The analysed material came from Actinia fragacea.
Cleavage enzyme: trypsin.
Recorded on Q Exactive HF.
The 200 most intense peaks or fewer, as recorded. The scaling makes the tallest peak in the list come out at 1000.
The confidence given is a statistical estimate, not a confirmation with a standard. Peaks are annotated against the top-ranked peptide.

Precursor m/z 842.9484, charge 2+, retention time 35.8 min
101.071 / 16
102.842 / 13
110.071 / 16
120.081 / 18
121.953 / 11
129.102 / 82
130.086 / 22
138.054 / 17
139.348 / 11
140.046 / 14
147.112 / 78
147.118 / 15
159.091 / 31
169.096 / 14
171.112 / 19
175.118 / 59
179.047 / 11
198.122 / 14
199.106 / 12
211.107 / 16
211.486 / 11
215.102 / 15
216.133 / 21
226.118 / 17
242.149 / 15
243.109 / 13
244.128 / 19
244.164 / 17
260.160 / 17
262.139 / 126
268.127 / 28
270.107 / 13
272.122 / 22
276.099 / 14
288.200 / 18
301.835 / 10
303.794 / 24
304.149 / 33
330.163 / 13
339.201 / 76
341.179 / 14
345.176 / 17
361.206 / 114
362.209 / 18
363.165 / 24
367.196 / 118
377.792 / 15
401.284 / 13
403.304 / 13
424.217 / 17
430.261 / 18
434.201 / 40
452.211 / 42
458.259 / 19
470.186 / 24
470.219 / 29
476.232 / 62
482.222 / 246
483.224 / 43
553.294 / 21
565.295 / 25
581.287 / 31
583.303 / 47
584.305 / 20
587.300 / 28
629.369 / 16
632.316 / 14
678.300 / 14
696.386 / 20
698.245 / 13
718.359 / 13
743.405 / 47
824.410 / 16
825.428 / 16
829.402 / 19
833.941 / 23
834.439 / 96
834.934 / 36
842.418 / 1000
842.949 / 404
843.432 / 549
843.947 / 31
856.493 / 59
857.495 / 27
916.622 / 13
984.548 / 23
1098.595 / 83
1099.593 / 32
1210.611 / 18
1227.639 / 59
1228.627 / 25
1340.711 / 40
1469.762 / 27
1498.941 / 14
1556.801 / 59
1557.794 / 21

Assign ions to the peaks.
175.12 → y1
288.20 → y2
401.28 → y3
629.37 → y5
743.41 → y6
856.49 → y7
984.55 → y8
1098.60 → y9
1227.64 → y10
1340.71 → y11
1469.76 → y12
1556.80 → y13
216.13 → b2
345.18 → b3
458.26 → b4
587.30 → b5
829.40 → b7
1210.61 → y10-NH3
198.12 → b2-H2O
199.11 → b2-NH3
430.26 → a4
833.94 → precursor-H2O 2+
834.44 → precursor-NH3 2+
842.95 → precursor 2+
330.16 → SEL internal
101.07 → imm. Q
834.93 → precursor-NH3 2+ isotope
857.50 → y7 isotope
1099.59 → y9 isotope
1557.79 → y13 isotope

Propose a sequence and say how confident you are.
KSELENQLNNNLIR
Match probability: 99%
Runners-up: none